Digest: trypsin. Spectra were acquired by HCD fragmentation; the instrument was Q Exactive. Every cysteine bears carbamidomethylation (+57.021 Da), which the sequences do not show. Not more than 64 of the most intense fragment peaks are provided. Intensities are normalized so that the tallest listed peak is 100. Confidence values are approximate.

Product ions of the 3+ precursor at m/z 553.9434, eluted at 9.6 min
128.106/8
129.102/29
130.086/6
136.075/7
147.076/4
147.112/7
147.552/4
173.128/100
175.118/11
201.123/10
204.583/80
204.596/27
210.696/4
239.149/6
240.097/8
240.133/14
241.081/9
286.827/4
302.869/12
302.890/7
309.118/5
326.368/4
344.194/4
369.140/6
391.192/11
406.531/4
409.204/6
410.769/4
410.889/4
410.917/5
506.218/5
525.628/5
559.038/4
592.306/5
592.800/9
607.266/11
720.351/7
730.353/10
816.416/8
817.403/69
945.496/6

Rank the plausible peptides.
SIEEQQKPLTDSQ[Deamidated]R (98%)

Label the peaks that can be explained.
175.118: y1, 391.192: y3, 506.218: y4, 607.266: y5, 720.351: y6, 817.403: y7, 409.204: y7^2, 945.496: y8, 730.353: y12^2, 201.123: b2, 592.306: y10-H2O^2, 592.800: y10-NH3^2, 173.128: a2

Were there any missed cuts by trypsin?
None.

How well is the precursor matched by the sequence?
Calculation gives m/z 553.9443, hence an error of -1.7 ppm.